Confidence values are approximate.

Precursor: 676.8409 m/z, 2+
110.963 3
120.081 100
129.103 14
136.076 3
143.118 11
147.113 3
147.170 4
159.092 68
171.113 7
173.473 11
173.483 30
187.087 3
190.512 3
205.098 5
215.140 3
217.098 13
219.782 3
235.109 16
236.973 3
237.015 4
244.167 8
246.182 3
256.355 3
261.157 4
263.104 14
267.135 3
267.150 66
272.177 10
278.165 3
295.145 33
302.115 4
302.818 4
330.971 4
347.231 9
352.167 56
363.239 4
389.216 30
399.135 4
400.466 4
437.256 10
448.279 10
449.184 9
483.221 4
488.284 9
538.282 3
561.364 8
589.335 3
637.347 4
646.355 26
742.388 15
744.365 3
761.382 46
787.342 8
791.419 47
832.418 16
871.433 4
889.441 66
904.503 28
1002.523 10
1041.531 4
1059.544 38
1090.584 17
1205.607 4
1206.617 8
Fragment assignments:
  147.113 y1
  246.182 y2
  347.231 y3
  448.279 y4
  561.364 y5
  791.419 y7
  904.503 y8
  1090.584 y9
  1205.607 y10
  263.104 b2
  449.184 b3
  129.103 y1-H2O
  272.177 y5-H2O++
  235.109 a2
  120.081 imm. F
  159.092 imm. W
Best hit: FDWLDDLTTVK [confident]
Modified residues: none | Monoisotopic mass: 1351.6660 Da | Precursor error: +0.9 ppm | Share of listed intensity explained: 37% | Bonds covered: 9 of 10 | Taxon: Nitratidesulfovibrio vulgaris | Measured neutral mass: 1351.667 Da | Residues the ladder does not order: none
Probably co-isolated: FFGLGADGTVGANK (2+, m/z 677.34): y2 261.157, b2 295.145, b3 352.167, y4 389.216, y5 488.284, y6 589.335, y7 646.355, y8 761.382, y9 832.418, y10 889.441, y11 1002.523, y12 1059.544, y13 1206.617

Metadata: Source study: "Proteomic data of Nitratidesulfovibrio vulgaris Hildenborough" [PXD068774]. Organism: Nitratidesulfovibrio vulgaris str. Hildenborough. Conditions of this sample: strain: Hildenborough DSM 644; material: whole cell pellet; treatment: no sulfamethoxazole; dose: 0 µM; medium: hydrogen, acetate, sulfate; time: day 31, late stationary phase; extract: tryptic digest of crude extract. The proteins had been digested by trypsin. The spectra come from Orbitrap Fusion, and fragmentation was by HCD.